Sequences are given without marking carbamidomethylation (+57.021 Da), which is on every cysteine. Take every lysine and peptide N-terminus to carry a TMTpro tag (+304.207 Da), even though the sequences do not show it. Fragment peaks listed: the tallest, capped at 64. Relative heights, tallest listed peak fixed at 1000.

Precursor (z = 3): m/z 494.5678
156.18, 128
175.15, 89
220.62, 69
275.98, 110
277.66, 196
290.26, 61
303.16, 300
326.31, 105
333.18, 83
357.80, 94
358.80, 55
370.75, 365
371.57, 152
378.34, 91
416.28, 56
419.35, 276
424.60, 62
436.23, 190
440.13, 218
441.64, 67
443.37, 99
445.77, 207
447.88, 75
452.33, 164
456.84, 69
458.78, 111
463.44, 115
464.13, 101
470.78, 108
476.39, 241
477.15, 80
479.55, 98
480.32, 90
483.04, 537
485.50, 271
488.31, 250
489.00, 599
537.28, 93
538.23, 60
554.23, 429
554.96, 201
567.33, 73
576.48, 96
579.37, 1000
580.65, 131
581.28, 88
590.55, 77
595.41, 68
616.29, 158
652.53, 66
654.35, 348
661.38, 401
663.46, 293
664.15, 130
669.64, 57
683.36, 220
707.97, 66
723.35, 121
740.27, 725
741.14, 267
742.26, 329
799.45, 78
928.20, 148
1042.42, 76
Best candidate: NCYGENHQR (99%)
Modifications: only the fixed ones | Bond coverage: 8 of 8 | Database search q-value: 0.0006 | Protein match: NEDD8 ultimate buster 1 (Nub1, P54729) | Location: 315-323 | Organism: Mus musculus | Stretches of unproven order: none
Assignments:
- y1, 175.15
- y3^2, 220.62
- y4^2, 277.66
- y2, 303.16
- y6^2, 370.75
- b1, 419.35
- y3, 440.13
- y7-18^2, 443.37
- y7^2, 452.33
- y4, 554.23
- b2, 579.37
- b7-18^2, 581.28
- b7^2, 590.55
- b8^2, 654.35
- y5, 683.36
- y6, 740.27
- y6 isotope, 741.14
- b3, 742.26
- b4, 799.45
- b5, 928.20
- b6, 1042.42

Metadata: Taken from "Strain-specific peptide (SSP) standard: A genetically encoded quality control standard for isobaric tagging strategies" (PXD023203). Sampled organism(s): Mus musculus. For digestion, trypsin was used. Fragment spectra were generated by CID and measured on Orbitrap Eclipse. Fragment m/z values are accurate only to about 0.5.